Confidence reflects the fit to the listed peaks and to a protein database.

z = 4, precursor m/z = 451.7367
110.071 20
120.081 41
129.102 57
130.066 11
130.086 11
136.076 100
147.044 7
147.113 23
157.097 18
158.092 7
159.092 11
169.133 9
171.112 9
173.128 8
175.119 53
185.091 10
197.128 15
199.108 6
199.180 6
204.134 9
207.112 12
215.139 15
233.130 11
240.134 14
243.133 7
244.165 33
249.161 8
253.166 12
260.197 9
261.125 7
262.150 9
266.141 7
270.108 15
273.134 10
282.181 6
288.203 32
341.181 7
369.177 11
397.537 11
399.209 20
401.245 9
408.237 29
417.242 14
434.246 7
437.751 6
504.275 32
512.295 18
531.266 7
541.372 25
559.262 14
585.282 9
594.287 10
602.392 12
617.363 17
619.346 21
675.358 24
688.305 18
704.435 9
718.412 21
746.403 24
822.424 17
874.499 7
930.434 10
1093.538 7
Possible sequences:
#1 IRC[Carbamidomethyl]EELEKEISELR, probability 0.99
Modifications: carbamidomethylation on C3; Formula: C75H130N22O27S; Matched intensity: 26%; Bonds covered: 9 of 13; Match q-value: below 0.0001; Protein match: Protein Hook homolog 3 (Hook3, Q8BUK6); Residues: 270-283; Observed mass: 1802.918 Da; Order not fixed by the main ion series: I1-E4, L6-E7
Interpreted peaks: [(175.12, "y1"), (504.28, "y4"), (288.20, "y2"), (746.40, "y6"), (688.31, "b5"), (617.36, "y5"), (559.26, "b4"), (417.24, "y3"), (253.17, "b2-NH3"), (594.29, "b9++"), (930.43, "b7"), (585.28, "b9-H2O++"), (158.09, "y1-NH3"), (874.50, "y7"), (531.27, "a4"), (437.75, "y7++")]

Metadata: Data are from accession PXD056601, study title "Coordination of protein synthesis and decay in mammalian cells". The sample was obtained from Mus musculus. The digest was prepared with trypsin. Acquired on Orbitrap Exploris 480 with HCD.